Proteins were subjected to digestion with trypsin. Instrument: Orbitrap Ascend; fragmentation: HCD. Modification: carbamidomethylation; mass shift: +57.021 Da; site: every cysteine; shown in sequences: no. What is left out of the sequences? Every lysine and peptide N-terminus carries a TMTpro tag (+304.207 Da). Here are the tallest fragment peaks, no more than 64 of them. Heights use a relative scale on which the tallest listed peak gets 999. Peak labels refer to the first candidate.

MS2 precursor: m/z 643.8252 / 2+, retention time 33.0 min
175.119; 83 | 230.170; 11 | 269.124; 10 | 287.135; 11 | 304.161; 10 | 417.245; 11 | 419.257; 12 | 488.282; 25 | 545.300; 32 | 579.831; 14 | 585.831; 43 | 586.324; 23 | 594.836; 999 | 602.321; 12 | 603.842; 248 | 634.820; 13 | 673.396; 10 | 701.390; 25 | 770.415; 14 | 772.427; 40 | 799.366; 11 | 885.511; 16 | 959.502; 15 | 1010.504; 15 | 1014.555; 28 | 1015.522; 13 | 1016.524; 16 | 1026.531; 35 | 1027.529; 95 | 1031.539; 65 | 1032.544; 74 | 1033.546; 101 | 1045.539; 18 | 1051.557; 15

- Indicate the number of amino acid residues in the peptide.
  9 residues in total.

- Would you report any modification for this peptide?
  Yes, list phosphorylation on S3.

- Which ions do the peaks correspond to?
  175.119 y1 +R, 304.161 y2 +E, 417.245 y3 +L, 488.282 y4 +A, 419.257 b1 +N, 799.366 b5, 287.135 y2-NH3, 770.415 y8-H3PO4, 545.300 b3-H3PO4, 602.321 b4-H3PO4, 701.390 b5-H3PO4, 772.427 b6-H3PO4, 885.511 b7-H3PO4, 1014.555 b8-H3PO4, 594.836 precursor-H3PO4++, 634.820 precursor-H2O++

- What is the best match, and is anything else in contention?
  NGS[Phospho]GVALER (confidence 99%)

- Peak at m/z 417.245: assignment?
  Peak m/z 417.245 -> y3: the last 3 residues (LER), charge 1+.

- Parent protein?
  Endonuclease/exonuclease/phosphatase family domain-containing protein 1 (EEPD1, Q7L9B9), residues 552 to 560.

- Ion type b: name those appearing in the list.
  b1 and b5.

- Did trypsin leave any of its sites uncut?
  None were missed.